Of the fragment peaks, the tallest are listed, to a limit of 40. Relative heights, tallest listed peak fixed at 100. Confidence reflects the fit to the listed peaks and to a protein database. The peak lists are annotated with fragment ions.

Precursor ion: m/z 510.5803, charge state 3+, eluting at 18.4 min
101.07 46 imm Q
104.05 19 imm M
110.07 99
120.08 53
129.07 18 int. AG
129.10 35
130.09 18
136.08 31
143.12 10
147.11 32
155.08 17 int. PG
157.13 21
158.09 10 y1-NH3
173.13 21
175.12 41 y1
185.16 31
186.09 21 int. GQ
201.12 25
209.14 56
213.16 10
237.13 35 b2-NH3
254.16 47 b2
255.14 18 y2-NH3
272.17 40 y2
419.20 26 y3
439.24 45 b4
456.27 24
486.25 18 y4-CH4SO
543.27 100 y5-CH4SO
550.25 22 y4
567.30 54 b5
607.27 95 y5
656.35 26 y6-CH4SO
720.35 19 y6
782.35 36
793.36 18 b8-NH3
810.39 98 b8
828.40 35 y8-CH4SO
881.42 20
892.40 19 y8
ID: RPGQQAGDLGMM[Oxidation]PR, 75%; else RPGQQAGDLGM[Oxidation]MPR, 20%
The site of the modification is ambiguous.
Protein: Uncharacterized protein (PCOR1329_LOCUS85243, A0ABN9YER5) | Position in protein: 60-73

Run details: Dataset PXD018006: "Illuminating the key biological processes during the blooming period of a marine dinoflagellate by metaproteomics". Organism(s): Prorocentrum donghaiense. Recorded for this sample: material: cells (field phytoplankton); setting: coastal sea, dinoflagellate bloom area; extract: tryptic peptides, high-pH reversed-phase fraction. Enzymatic digestion was performed using trypsin. Mass spectrometer: Q Exactive HF. Fragmentation method: HCD.